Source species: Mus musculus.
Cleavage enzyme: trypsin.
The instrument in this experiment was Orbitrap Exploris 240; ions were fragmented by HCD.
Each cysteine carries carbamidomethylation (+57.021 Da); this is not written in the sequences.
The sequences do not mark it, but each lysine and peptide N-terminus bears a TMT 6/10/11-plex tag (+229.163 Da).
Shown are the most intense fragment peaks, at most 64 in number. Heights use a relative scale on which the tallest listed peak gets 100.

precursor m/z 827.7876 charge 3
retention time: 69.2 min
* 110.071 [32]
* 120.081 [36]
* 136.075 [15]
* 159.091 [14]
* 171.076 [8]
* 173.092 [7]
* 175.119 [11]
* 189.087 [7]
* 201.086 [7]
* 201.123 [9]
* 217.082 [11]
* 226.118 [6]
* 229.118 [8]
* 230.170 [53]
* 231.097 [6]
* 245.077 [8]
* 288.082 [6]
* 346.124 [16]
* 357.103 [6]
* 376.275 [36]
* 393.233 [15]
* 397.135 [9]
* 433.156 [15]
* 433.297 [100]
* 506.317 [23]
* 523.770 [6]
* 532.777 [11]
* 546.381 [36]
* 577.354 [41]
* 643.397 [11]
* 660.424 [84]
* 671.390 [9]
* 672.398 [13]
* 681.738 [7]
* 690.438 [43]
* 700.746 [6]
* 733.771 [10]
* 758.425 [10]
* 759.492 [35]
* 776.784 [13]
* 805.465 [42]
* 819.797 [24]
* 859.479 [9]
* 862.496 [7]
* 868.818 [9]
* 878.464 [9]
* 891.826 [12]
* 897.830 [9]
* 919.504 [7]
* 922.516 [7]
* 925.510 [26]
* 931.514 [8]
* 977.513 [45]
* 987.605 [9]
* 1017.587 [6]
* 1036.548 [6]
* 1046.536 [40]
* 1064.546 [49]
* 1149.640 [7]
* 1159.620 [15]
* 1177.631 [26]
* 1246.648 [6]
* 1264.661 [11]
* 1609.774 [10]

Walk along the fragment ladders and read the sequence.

Neutral mass 2480.341 Da (precursor m/z 827.7876, 3+).

y series, read from the C-terminus, starting from water plus a proton (19.018):
y1 376.275: +357.257 = K(+229.16)
y2 433.297: +57.022 = G
y3 546.381: +113.084 = L/I
y4 660.424: +114.043 = N
y5 759.492: +99.068 = V
y7 987.605: +228.113 = a gap that fits D + L/I, or E + V, or M + P (order open)
Step from the final y ion to the whole peptide (MH+): 1493.74 = an unread stretch

Starting from a proton (1.007), the b series reads from the N-terminus:
b1 393.233: +392.226 = Y with the terminal +229.16
b2 506.317: +113.084 = L/I
b3 577.354: +71.037 = A
b4 690.438: +113.084 = L/I
b5 805.465: +115.027 = D
b7 977.513: +172.048 = a gap that fits D + G (order open)
b8 1064.546: +87.033 = S
b9 1177.631: +113.085 = L/I
b10 1264.661: +87.030 = S
b? 1609.774: +345.113 = an unread stretch

Given the precursor mass, the b ion at 1264.661 and the y ion at 987.605 break bonds that are 230.09 apart: a gap that fits E + T, or M + V (order open)
Given the precursor mass, the b ion at 1609.774 and the y ion at 987.605 break bonds that are 115.02 apart: D
Given the precursor mass, the b ion at 1609.774 and the y ion at 759.492 break bonds that are 113.09 apart: L/I

These singly charged ions give only part of the sequence: YLALD{172.048}SLS{230.09}DLVNLGK. Read L as L or I.

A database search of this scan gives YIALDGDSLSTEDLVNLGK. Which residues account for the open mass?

GD accounts for the 172.048 gap (calc. 172.048).
TE accounts for the 230.09 gap (calc. 230.090).
Calculated mass 2480.342 Da; observed 2480.341 Da.

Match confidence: secure, 99%
Interpreted peaks:
136.075,immonium Y
171.076,int(ST-18)
189.087,int(ST)
201.123,int(SL)
217.082,int(ED-28)
229.118,int(LD)
230.170,intact tag
231.097,int(TE)
245.077,int(ED)
288.082,int(DGD)
346.124,int(TED)
376.275,y1
393.233,b1
433.156,int(STED)
433.297,y2
506.317,b2
546.381,y3
577.354,b3
643.397,y4-17
660.424,y4
690.438,b4
759.492,y5
805.465,b5
977.513,b7
987.605,y7
1036.548,y18-17^2+
1046.536,b8-18
1064.546,b8
1149.640,a9
1159.620,b9-18
1177.631,b9
1246.648,b10-18
1264.661,b10
1609.774,b13